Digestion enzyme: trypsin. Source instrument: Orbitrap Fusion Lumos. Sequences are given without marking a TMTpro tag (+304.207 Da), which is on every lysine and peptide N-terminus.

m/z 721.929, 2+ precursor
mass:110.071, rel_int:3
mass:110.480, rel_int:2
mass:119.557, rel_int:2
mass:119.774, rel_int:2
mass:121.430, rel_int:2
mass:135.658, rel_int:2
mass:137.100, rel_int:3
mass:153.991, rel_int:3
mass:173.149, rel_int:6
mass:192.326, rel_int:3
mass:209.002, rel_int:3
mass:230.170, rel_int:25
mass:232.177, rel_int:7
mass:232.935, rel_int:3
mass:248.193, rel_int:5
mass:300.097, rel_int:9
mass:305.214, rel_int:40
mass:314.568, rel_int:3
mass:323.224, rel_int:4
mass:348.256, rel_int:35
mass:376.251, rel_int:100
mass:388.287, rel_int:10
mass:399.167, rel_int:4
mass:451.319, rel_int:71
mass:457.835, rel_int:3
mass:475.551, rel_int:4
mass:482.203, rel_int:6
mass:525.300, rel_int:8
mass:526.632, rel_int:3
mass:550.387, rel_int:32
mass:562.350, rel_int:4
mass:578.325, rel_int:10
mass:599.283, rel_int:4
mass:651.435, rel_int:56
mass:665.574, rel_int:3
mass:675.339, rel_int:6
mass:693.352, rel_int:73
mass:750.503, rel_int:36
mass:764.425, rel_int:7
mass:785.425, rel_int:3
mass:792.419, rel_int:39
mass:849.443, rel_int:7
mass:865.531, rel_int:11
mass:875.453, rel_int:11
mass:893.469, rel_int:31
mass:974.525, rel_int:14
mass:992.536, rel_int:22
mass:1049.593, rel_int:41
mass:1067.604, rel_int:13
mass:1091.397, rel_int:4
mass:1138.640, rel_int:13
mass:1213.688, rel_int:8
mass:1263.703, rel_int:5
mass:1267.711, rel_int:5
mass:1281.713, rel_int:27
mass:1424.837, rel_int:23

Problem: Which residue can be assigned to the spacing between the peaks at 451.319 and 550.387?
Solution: The distance between the peaks is 99.068, which fits the residue mass of valine (V), 99.068.

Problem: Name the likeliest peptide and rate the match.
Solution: AW[Oxidation]DVTVK, 90%

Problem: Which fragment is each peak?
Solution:
305.214  cleaved tag
348.256  a1
376.251  b1
451.319  y1
525.300  y6-H2O^2+
550.387  y2
578.325  b2
651.435  y3
675.339  b3-H2O
693.352  b3
750.503  y4
764.425  a4
792.419  b4
865.531  y5
875.453  b5-H2O
893.469  b5
974.525  b6-H2O
992.536  b6
1049.593  y6-H2O
1067.604  y6

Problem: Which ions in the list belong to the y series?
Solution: y1, y2, y3, y4, y5 and y6.